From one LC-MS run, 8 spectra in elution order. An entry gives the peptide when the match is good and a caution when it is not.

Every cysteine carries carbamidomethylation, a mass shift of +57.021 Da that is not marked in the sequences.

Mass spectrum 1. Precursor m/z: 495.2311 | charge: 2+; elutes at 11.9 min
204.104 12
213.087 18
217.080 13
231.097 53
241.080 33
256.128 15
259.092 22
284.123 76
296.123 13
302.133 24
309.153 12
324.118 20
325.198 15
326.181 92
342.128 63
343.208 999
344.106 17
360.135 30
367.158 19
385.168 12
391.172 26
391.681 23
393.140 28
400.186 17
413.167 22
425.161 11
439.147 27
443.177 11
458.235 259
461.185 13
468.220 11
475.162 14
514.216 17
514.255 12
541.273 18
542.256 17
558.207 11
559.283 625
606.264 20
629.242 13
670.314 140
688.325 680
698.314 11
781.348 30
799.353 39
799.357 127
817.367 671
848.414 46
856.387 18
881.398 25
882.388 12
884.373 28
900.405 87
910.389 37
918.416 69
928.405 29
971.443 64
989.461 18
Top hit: ATEETDPAR
Confidence: 0.99
Lower-ranked matches: none
Precursor error: +1.5 ppm; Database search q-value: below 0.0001; Species: Caulobacter vibrioides; Precursor neutral mass: 988.448 Da
Ions assigned: 343.208 [y(3)]; 688.325 [y(6)]; 817.367 [y(7)]; 559.283 [y(5)]; 458.235 [y(4)]; 670.314 [y(6)-H2O]; 799.357 [y(7)-H2O]; 326.181 [y(3)-NH3]; 900.405 [y(8)-H2O]; 284.123 [b(3)-H2O]; 918.416 [y(8)]; 231.097 [TE internal]; 241.080 [EE-H2O internal]; 302.133 [b(3)]; 413.167 [b(4)-H2O]; 259.092 [EE internal]; 213.087 [DP internal]; 541.273 [y(5)-H2O]; 542.256 [y(5)-NH3]; 400.186 [y(7)-H2O^2]; 514.216 [b(5)-H2O]; 325.198 [y(3)-H2O]; 217.080 [TD internal]; 461.185 [TEET internal]; 629.242 [b(6)-H2O]; 443.177 [ETDP internal]

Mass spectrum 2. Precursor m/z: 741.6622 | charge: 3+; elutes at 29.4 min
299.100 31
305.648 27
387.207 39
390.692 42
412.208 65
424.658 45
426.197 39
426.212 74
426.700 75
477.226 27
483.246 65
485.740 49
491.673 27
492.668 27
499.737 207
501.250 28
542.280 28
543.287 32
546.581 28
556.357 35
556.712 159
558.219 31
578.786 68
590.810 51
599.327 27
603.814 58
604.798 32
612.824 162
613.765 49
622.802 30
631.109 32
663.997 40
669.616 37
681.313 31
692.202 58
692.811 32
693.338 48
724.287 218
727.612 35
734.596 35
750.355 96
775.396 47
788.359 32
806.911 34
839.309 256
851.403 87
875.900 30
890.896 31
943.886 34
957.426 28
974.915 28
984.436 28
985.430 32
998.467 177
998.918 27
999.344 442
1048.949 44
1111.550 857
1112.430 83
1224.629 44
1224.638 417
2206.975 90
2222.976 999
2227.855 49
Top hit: KEADGHAAAFLICDCCGATR
Confidence: 0.90
Lower-ranked matches: none
Precursor error: -0.9 ppm; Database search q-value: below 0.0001; Species: Caulobacter vibrioides; Precursor neutral mass: 2221.965 Da
Ions assigned: 2222.976 [p]; 1111.550 [b(11)]; 999.344 [y(8)]; 1224.638 [b(12)]; 839.309 [y(7)]; 724.287 [y(6)]; 499.737 [b(10)^2]; 998.467 [b(10)]; 612.824 [b(12)^2]; 556.712 [y(9)^2]; 750.355 [b(14)^2]; 851.403 [b(9)]; 1112.430 [y(9)]; 603.814 [b(12)-H2O^2]; 390.692 [b(8)^2]; 387.207 [LIC internal]; 426.197 [b(9)^2]; 974.915 [y(18)-NH3^2]

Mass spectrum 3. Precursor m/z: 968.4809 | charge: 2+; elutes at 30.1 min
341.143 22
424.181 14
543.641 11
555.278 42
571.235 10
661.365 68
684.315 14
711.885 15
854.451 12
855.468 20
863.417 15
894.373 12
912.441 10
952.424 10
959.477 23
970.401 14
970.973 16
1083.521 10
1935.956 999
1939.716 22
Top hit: LPDQTEPASAAGHPFLER
Confidence: 0.60
Lower-ranked matches: none
Precursor neutral mass: 1934.947 Da
Ions assigned: 1935.956 [p]; 661.365 [y(5)]; 555.278 [b(5)]; 959.477 [p-H2O^2]; 863.417 [y(16)^2]; 684.315 [b(6)]

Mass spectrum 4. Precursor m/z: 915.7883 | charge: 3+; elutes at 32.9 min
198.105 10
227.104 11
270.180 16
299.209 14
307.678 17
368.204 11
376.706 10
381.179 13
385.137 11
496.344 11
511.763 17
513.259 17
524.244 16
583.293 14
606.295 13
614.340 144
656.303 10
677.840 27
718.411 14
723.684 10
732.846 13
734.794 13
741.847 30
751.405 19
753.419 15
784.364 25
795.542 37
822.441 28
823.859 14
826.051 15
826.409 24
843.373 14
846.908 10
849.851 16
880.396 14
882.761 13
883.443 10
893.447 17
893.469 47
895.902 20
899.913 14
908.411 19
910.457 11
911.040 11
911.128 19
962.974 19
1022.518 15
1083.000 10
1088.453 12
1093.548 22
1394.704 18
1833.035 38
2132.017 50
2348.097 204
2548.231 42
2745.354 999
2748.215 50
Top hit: VVAKPSEQVDDNAEVAAEAAHPWVGR
Confidence: 0.90
Lower-ranked matches: none
Precursor error: -3.2 ppm; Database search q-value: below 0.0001; Species: Caulobacter vibrioides; Precursor neutral mass: 2744.343 Da
Ions assigned: 2745.354 [p]; 2348.097 [y(22)]; 614.340 [y(5)]; 2132.017 [b(21)]; 893.469 [y(8)]; 741.847 [b(14)^2]; 822.441 [y(7)]; 1093.548 [y(10)]; 895.902 [y(17)-NH3^2]; 751.405 [y(6)]; 307.678 [y(5)^2]; 511.763 [y(9)^2]; 270.180 [b(3)]; 1022.518 [y(9)]; 299.209 [VAK internal]; 732.846 [b(14)-H2O^2]; 846.908 [y(16)^2]

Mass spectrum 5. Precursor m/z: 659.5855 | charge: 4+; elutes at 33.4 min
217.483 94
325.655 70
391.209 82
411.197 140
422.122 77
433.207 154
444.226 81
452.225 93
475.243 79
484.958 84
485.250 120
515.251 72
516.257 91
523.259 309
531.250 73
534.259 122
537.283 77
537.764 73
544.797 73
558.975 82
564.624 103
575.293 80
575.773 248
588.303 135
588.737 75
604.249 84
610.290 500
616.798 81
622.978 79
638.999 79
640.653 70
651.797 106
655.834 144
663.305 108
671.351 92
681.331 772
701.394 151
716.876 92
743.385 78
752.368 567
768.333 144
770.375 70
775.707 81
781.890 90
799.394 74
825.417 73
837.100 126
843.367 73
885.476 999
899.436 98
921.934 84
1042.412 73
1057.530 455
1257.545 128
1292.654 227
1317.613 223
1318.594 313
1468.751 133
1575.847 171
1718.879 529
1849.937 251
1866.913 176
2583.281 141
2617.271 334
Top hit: QLATHEIGHSIGLQHNFAASAYGGR
Confidence: 0.90
Lower-ranked matches: none
Precursor error: +2.9 ppm; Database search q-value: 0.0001; Species: Caulobacter vibrioides; Precursor neutral mass: 2634.313 Da
Ions assigned: 681.331 [y(7)]; 752.368 [y(8)]; 1718.879 [b(16)-H2O]; 610.290 [y(6)]; 523.259 [y(5)]; 575.773 [y(11)^2]; 1866.913 [b(17)-NH3]; 1468.751 [b(14)-NH3]; 485.250 [b(9)-H2O^2]; 663.305 [b(6)-NH3]; 899.436 [y(9)]; 452.225 [y(4)]; 537.764 [b(10)^2]
Likely interfering peptide: IFGDPSLSGPTAR [z=2] - 433.207 [b(4)]; 701.394 [y(7)]; 885.476 [y(9)]; 1057.530 [y(11)]

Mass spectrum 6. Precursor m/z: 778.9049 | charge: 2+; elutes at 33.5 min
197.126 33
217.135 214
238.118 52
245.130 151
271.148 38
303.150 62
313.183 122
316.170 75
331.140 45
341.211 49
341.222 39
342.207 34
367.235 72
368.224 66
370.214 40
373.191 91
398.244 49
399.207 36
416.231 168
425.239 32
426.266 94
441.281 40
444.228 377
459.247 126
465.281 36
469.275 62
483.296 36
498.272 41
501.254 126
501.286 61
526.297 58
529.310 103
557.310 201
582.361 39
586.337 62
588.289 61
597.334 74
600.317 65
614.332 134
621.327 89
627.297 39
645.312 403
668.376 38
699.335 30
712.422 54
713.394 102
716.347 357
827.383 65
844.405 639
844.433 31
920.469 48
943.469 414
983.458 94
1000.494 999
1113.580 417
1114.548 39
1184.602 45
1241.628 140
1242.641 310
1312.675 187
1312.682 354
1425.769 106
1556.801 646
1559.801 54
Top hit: MIAGALGVQAGEFHR
Confidence: 0.99
Lower-ranked matches: none
Precursor error: +1.5 ppm; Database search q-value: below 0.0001; Species: Caulobacter vibrioides; Precursor neutral mass: 1555.795 Da
Ions assigned: 1000.494 [y(9)]; 1556.801 [p]; 844.405 [y(7)]; 1113.580 [y(10)]; 943.469 [y(8)]; 645.312 [y(5)]; 444.228 [b(5)]; 716.347 [y(6)]; 217.135 [a(2)]; 557.310 [b(6)]; 1312.675 [y(13)]; 416.231 [a(5)]; 245.130 [b(2)]; 1241.628 [y(12)]; 614.332 [b(7)]; 459.247 [y(3)]; 1425.769 [y(14)]; 713.394 [b(8)]; 983.458 [y(9)-NH3]; 373.191 [b(4)]; 621.327 [y(12)^2]; 316.170 [b(3)]; 827.383 [y(7)-NH3]; 586.337 [a(7)]; 588.289 [y(4)]; 1184.602 [y(11)]; 627.297 [y(5)-H2O]

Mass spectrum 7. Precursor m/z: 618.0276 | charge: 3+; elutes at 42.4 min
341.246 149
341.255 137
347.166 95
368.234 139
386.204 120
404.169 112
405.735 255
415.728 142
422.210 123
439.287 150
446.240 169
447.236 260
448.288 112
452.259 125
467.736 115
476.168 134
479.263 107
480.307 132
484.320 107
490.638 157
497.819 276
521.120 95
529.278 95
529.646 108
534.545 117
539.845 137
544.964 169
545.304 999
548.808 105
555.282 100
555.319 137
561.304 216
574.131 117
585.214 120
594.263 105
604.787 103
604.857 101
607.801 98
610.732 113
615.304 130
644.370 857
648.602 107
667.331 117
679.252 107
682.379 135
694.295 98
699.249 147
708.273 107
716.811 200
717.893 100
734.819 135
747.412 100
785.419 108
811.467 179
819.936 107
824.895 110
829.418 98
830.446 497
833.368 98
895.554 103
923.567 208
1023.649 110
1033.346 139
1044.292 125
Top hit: KVIKPDELVWVVVGDR
Confidence: 0.99
Lower-ranked matches: none
Precursor error: -0.5 ppm; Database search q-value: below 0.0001; Species: Caulobacter vibrioides; Precursor neutral mass: 1851.061 Da
Ions assigned: 545.304 [y(5)]; 644.370 [y(6)]; 830.446 [y(7)]; 405.735 [b(7)^2]; 923.567 [b(8)]; 446.240 [y(4)]; 415.728 [y(7)^2]; 341.255 [b(3)]; 895.554 [a(8)]; 604.857 [b(10)^2]; 747.412 [y(13)-H2O^2]; 347.166 [y(3)]

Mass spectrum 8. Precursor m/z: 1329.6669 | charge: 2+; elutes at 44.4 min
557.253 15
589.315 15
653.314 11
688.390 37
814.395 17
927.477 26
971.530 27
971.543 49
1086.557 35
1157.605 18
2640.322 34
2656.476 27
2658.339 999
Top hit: IAENELGSLGDTSTLADPSVVDDLVK
Confidence: 0.90
Lower-ranked matches: none
Precursor error: -3.4 ppm; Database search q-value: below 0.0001; Species: Caulobacter vibrioides; Precursor neutral mass: 2657.319 Da
Ions assigned: 2658.339 [p]; 971.543 [y(9)]; 688.390 [y(6)]; 1086.557 [y(10)]; 927.477 [b(9)]; 1157.605 [y(11)]; 814.395 [b(8)]; 557.253 [b(5)]; 589.315 [y(5)]; 653.314 [b(6)-NH3]

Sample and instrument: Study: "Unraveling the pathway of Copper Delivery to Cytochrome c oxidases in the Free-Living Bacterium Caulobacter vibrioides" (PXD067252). Source species: Caulobacter vibrioides NA1000. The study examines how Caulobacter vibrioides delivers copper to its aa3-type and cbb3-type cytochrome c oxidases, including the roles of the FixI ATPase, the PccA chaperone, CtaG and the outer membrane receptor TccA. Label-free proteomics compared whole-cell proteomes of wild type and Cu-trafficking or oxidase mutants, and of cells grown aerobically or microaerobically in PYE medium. Experimental condition: strain: NA1000; material: whole cells. Peptides were produced with trypsin as the protease. The mass spectrometer was timsTOF Pro.